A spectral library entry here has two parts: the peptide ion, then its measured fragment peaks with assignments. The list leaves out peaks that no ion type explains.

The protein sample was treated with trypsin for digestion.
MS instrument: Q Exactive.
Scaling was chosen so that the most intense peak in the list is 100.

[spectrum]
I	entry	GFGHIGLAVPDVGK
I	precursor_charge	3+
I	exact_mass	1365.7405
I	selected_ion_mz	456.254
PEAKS
110.072 [17] <imm H>
120.081 [68] <imm F>
129.102 [31] <y(1)-H2O>
130.086 [20] <y(1)-NH3>
143.118 [17] <int(IG-CO)>
147.113 [45] <y(1)>
157.134 [90] <int(LA-CO)>
167.093 [7] <int(GH-CO)>
171.113 [7] <int(IG)>
177.102 [17] <a(2)>
185.092 [11] <int(PD-CO)>
185.129 [22] <int(LA)>
186.124 [15] <y(2)-H2O>
195.088 [15] <int(GH)>
204.134 [46] <y(2)>
213.087 [61] <int(PD)>
234.124 [8] <a(3)>
242.150 [11] <int(GLA)>
258.144 [11] <y(5)^2>
303.202 [58] <y(3)>
308.171 [9] <int(GHI)>
312.155 [22] <int(VPD)>
341.218 [11] <int(GLAV)>
365.193 [5] <int(GHIG)>
369.176 [10] <int(PDVG)>
371.183 [7] <a(4)>
399.177 [9] <b(4)>
418.230 [18] <y(4)>
484.266 [5] <a(5)>
497.272 [6] <y(5)-H2O>
512.261 [14] <b(5)>
515.283 [100] <y(5)>
569.282 [8] <b(6)>
614.350 [7] <y(6)>
654.372 [7] <a(7)>
682.367 [15] <b(7)>
685.388 [5] <y(7)>
725.409 [18] <a(8)>
735.393 [6] <b(8)-H2O>
753.404 [56] <b(8)>
Posterior probability: 0.99

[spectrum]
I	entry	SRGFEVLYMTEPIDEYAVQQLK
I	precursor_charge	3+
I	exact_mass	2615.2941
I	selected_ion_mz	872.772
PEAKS
183.149 [85] <int(PI-CO)>
203.102 [6] <int(TE-CO)>
211.144 [39] <int(PI)>
227.103 [8] <int(EP)>
228.134 [9] <int(VQ)>
231.097 [23] <int(TE)>
245.077 [7] <int(DE)>
249.123 [8] <int(FE-CO)>
257.124 [10] <int(QQ)>
260.196 [20] <y(2)>
277.118 [17] <int(FE)>
326.171 [52] <int(PID)>
370.246 [14] <y(3)-H2O>
371.229 [10] <y(3)-NH3>
388.255 [18] <y(3)>
455.213 [27] <int(EPID)>
499.287 [17] <y(4)-NH3>
516.314 [35] <y(4)>
577.273 [9] <b(5)>
615.383 [34] <y(5)>
618.277 [9] <int(PIDEY)>
676.342 [35] <b(6)>
686.419 [29] <y(6)>
789.425 [100] <b(7)>
849.482 [25] <y(7)>
924.493 [7] <a(8)>
952.489 [87] <b(8)>
978.525 [18] <y(8)>
1055.536 [8] <a(9)>
1083.529 [32] <b(9)>
1093.552 [49] <y(9)>
1166.564 [10] <b(10)-H2O>
1184.576 [7] <b(10)>
1185.575 [8] <b(10)+i>
1206.632 [15] <y(10)>
1285.622 [18] <a(11)>
1303.690 [90] <y(11)>
1313.620 [83] <b(11)>
2299.101 [7] <y(19)-NH3>
Posterior probability: 0.99

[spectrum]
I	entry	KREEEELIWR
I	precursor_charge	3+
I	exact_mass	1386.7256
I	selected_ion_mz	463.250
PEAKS
102.056 [60] <imm E>
158.092 [14] <y(1)-NH3>
159.092 [29] <imm W>
175.119 [76] <y(1)>
268.177 [4] <b(2)-NH3>
344.172 [20] <y(2)-NH3>
361.199 [100] <y(2)>
474.283 [96] <y(3)>
543.289 [6] <b(4)>
587.367 [48] <y(4)>
654.321 [7] <b(5)-H2O>
655.306 [8] <b(5)-NH3>
672.331 [5] <b(5)>
698.397 [5] <y(5)-H2O>
716.408 [7] <y(5)>
773.377 [5] <a(6)>
784.349 [7] <b(6)-NH3>
801.373 [34] <b(6)>
914.458 [5] <b(7)>
Posterior probability: 0.99

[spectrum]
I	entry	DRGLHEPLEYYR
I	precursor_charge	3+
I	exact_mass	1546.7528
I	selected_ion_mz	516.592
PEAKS
110.072 [100] <imm H>
136.076 [28] <imm Y>
158.093 [6] <y(1)-NH3>
175.119 [38] <y(1)>
290.154 [13] <b(5)^2>
321.156 [6] <y(2)-NH3>
354.675 [6] <b(6)^2>
414.246 [11] <a(4)>
442.241 [34] <b(4)>
501.246 [23] <y(3)>
551.305 [7] <a(5)>
579.300 [48] <b(5)>
630.289 [44] <y(4)>
680.347 [7] <a(6)>
708.344 [21] <b(6)>
743.374 [25] <y(5)>
840.426 [82] <y(6)>
969.466 [5] <y(7)>
Posterior probability: 0.99